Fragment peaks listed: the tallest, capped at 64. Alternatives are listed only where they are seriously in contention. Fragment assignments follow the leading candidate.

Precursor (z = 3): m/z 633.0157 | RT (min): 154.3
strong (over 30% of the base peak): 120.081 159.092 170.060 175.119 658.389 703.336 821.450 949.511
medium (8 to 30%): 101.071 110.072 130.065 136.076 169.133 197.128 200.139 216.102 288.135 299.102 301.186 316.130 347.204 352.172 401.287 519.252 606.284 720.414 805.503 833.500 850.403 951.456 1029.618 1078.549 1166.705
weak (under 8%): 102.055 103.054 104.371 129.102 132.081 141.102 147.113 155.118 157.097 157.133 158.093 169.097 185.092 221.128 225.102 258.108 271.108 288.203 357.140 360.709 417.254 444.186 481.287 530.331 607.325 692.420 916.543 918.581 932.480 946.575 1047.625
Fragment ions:
mz,ion
703.336,y7
120.081,imm. F
175.119,y1
720.414,b7
833.500,b8
606.284,y6
347.204,y3
1029.618,b10-H2O
850.403,y8
951.456,y9
352.172,y7^2
805.503,a8
519.252,y5
946.575,b9
417.254,b8^2
158.093,y1-NH3
692.420,a7
360.709,b7^2
481.287,b4
357.140,int. PSGD
157.097,int. PS-CO
1047.625,b10
185.092,int. PS
141.102,int. PA-CO
918.581,a9
169.097,int. PA
Candidates:
1. LPNRPAAILTFPSGDTAR (confident)
Cleavages seen: 10 of 17
Protein's organism: Bordetella bronchiseptica
Order not fixed by the main ion series: L1-R4, P5-A7, G14-D15, T16-A17
Probable second peptide in the scan: WEQYGAELLR [z=2] - y2 288.203, b2 316.130, y3 401.287, b3 444.186, y4 530.331, y6 658.389, y7 821.450, y8 949.511, y9 1078.549

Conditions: The sample is from Bordetella bronchiseptica. Sample conditions: material: cells; medium: Stainer-Scholte medium. The protease here was trypsin. The spectra were recorded on Q Exactive.